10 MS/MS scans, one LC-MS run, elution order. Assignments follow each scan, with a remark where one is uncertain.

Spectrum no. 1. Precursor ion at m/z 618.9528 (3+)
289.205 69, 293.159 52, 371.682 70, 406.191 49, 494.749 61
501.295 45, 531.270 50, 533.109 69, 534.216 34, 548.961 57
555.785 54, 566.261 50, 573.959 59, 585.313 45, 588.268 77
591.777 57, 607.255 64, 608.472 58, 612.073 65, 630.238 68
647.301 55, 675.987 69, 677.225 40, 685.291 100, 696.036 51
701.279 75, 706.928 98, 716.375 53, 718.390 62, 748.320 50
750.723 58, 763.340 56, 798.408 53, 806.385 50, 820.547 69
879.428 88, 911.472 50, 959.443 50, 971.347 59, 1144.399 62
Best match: no peptide assigned
Observed mass: 1853.837 Da

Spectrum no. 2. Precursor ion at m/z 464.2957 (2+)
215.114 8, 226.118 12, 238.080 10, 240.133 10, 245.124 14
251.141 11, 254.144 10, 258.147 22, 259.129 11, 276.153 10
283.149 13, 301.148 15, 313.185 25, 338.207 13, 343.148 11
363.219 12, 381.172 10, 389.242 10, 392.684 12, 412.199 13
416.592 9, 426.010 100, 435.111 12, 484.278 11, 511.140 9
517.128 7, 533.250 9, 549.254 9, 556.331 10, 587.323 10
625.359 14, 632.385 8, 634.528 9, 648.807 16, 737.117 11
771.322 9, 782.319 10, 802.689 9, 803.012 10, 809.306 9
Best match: LAQLLIEK, probability 35%; none of these, probability 65%
Observed mass: 926.577 Da
Fragment assignments: 276.153 -> y2, 389.242 -> y3, 313.185 -> b3, 258.147 -> y2-H2O, 259.129 -> y2-NH3

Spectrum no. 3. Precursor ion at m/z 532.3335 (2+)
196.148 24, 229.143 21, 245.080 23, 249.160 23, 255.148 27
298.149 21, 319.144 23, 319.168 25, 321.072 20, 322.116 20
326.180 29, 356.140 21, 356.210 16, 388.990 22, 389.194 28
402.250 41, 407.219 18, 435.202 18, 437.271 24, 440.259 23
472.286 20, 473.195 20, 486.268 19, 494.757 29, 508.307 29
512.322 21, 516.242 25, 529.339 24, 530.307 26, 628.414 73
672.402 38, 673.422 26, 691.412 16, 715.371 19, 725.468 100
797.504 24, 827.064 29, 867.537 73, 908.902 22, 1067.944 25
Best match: VPAAPVQLIR, probability 85%; none of these, probability 15%
PTMs: none
Share of listed intensity explained: 26%
Bonds covered: 4 of 9
Observed mass: 1062.652 Da
Residues whose order the peaks leave open: V1-P2, Q7-R10
Fragment assignments: 529.339 -> y4, 628.414 -> y5, 725.468 -> y6, 867.537 -> y8, 512.322 -> y4-NH3

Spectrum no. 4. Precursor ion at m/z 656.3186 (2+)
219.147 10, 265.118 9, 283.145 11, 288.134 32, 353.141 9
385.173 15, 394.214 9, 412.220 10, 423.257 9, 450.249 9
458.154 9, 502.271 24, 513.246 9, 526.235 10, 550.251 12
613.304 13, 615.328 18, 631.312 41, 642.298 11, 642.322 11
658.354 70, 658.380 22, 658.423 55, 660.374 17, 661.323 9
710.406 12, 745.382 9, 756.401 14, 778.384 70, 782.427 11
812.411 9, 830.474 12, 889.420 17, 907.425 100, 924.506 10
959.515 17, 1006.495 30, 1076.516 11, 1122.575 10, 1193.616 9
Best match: GTFVEFENNVR, probability 99%
PTMs: none
Share of listed intensity explained: 41%
Bonds covered: 5 of 10
Observed mass: 1310.623 Da
Residues whose order the peaks leave open: G1-F3, N8-R11
Fragment assignments: 502.271 -> y4, 631.312 -> y5, 778.384 -> y6, 907.425 -> y7, 1006.495 -> y8, 613.304 -> y5-H2O, 889.420 -> y7-H2O, 288.134 -> b3-H2O

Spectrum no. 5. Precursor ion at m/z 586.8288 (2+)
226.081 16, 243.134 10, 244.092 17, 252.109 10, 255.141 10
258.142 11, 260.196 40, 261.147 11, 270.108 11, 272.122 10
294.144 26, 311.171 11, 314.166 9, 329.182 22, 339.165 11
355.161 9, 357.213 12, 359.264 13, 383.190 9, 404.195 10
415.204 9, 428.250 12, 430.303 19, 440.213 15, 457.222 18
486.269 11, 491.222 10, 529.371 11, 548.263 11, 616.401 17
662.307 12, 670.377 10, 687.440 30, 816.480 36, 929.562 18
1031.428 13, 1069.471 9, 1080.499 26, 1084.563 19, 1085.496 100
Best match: ENLEASVAVLK, probability 99%
PTMs: none
Share of listed intensity explained: 40%
Bonds covered: 8 of 10
Observed mass: 1171.643 Da
Residues whose order the peaks leave open: E1-N2, L10-K11
Fragment assignments: 260.196 -> y2, 359.264 -> y3, 430.303 -> y4, 529.371 -> y5, 616.401 -> y6, 687.440 -> y7, 816.480 -> y8, 929.562 -> y9, 244.092 -> b2, 226.081 -> b2-H2O, 339.165 -> b3-H2O, 329.182 -> a3, 258.142 -> int ASV, 357.213 -> int SVAV

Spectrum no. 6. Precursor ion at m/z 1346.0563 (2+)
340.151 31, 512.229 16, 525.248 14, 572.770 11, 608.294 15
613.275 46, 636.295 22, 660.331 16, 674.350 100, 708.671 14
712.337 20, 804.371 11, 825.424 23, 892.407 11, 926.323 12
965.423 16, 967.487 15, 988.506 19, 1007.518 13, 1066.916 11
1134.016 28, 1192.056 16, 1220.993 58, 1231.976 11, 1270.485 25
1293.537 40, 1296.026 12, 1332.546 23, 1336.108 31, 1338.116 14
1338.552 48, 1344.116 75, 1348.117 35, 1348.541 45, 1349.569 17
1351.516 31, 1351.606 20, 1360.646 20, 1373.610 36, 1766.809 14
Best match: no confident match
Observed mass: 2690.098 Da

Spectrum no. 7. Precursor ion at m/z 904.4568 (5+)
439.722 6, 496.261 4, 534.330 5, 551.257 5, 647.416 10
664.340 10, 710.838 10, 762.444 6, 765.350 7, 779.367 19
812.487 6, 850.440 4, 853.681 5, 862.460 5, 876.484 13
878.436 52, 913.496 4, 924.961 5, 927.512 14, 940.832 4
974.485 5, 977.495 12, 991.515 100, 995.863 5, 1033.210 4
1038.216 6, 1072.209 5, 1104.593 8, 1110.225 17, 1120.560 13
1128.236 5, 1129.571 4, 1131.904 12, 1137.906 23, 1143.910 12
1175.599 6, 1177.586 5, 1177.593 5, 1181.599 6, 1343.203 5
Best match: ILLSGTLFQNNFC(cam)EYFNTLC(cam)LARPKFIHEVLM(ox)ELDQK, probability 60%; none of these, probability 40%
Observed mass: 4517.248 Da
Fragment assignments: 779.367 -> y6, 991.515 -> y8, 496.261 -> y8^2, 1120.560 -> y9, 927.512 -> y8-CH4SO, 974.485 -> y8-NH3

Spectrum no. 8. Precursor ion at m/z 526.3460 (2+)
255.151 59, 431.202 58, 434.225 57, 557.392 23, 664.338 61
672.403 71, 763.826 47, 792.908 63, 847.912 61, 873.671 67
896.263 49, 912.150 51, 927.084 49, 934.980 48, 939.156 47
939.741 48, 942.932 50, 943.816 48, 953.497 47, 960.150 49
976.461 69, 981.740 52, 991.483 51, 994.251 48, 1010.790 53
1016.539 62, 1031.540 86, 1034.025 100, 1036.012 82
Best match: unidentified
Observed mass: 1050.677 Da

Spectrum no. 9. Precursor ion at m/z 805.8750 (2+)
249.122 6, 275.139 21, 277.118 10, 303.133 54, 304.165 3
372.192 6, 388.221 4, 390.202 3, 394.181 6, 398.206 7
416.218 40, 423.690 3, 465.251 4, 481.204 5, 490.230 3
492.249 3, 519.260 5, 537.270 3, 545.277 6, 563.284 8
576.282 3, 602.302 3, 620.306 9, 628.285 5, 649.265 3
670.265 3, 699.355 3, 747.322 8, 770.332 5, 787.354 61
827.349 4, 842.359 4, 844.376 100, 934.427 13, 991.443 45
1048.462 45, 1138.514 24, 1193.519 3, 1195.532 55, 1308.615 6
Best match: unknown
Observed mass: 1609.735 Da

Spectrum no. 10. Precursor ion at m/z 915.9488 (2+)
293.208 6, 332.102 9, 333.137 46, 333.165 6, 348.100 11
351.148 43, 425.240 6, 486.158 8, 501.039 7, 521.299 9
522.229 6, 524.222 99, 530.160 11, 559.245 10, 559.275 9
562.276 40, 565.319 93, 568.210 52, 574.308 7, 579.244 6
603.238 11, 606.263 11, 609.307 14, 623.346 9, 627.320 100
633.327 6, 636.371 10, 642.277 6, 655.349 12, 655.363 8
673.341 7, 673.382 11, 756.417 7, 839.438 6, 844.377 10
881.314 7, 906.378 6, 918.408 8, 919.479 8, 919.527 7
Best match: unknown
Observed mass: 1829.883 Da

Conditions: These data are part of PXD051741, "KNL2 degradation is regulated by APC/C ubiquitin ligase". The sample under study is from Arabidopsis thaliana. The protein sample was treated with trypsin for digestion. Recorded on maXis.